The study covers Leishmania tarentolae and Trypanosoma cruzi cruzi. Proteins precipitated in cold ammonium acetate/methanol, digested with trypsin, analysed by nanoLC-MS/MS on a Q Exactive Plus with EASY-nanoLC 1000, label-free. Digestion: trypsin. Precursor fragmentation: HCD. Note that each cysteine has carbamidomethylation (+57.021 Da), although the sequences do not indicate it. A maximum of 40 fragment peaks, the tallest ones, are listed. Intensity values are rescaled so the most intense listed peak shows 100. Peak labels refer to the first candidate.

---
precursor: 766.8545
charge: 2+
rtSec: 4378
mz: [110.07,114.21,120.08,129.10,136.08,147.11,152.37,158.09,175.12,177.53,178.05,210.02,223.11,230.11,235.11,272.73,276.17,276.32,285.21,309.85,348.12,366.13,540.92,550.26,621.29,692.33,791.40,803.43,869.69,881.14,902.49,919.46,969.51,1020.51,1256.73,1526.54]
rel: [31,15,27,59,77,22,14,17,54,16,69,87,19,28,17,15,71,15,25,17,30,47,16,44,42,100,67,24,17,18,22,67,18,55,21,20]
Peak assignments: y1 +R 175.12, y5 550.26, y6 +A 621.29, y7 +A 692.33, y8 +V 791.40, y9 +Q 919.46, y10 +T 1020.51, b3 +YSD 366.13, y1-NH3 158.09, b3-H2O 348.12, a2 223.11, int TQ 230.11, F immonium 120.08, Y immonium 136.08
Candidates, best first: {"YSDFTQVAASSSNR": "99%"}
Modified residues: none | Elemental formula: C64H97N19O25 | Share of listed intensity explained: 52% | Backbone bonds with an ion: 8 of 13 | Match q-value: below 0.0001 | Protein match: Uncharacterized protein (LtaPh_1700100, A0A640KEL2) | Position in protein: 525-538 | Species: Leishmania tarentolae | Measured neutral mass: 1531.694 Da | Residues whose order the peaks leave open: Y1-D3, S10-N13